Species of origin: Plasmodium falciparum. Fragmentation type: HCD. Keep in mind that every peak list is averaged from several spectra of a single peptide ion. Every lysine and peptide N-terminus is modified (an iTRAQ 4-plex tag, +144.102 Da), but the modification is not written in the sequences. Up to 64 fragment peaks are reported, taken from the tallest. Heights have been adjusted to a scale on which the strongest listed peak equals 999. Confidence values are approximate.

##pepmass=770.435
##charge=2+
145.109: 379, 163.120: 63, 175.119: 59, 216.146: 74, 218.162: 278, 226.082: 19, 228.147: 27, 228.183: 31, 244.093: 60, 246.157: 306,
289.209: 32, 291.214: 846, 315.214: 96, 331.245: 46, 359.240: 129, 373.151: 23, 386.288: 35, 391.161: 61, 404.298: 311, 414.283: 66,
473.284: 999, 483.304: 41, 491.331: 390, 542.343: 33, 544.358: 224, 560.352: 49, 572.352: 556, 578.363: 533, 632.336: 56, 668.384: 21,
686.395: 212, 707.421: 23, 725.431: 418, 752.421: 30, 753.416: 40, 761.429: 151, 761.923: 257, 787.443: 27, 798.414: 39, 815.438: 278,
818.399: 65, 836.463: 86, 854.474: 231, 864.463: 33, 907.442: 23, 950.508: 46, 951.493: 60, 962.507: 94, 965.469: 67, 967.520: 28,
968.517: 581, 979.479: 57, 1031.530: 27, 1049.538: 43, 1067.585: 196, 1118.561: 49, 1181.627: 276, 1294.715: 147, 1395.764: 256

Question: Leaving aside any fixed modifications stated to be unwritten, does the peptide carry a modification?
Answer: None.

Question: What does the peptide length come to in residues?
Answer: The peptide is 11 residues long.

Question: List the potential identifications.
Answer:
1) TINVNEFSSIK, 99%

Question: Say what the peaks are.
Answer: y1 291.21 | y2 404.30 | y3 491.33 | y4 578.36 | y5 725.43 | y6 854.47 | y7 968.52 | y8 1067.59 | y9 1181.63 | y10 1294.72 | b1 246.16 | b2 359.24 | b3 473.28 | b4 572.35 | b5 686.40 | b6 815.44 | b7 962.51 | b8 1049.54 | y2-H2O 386.29 | y4-H2O 560.35 | y5-H2O 707.42 | y6-H2O 836.46 | y7-H2O 950.51 | y7-NH3 951.49 | b5-H2O 668.38 | b6-NH3 798.41 | b8-H2O 1031.53 | b9-H2O 1118.56 | a1 218.16 | a2 331.25 | a4 544.36 | a6 787.44 | precursor-H2O(2+) 761.43 | precursor-NH3(2+) 761.92 | internal NE-H2O 226.08 | internal NE 244.09 | internal NEF-H2O 373.15 | internal NEF 391.16 | cleaved tag 145.11

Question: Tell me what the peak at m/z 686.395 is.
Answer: The peak at m/z 686.395 is assigned to b5, which represents the first 5 residues (TINVN), charge 1+.

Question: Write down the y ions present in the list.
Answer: y1, y2, y3, y4, y5, y6, y7, y8, y9 and y10.

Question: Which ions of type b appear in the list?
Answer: b1, b2, b3, b4, b5, b6, b7 and b8.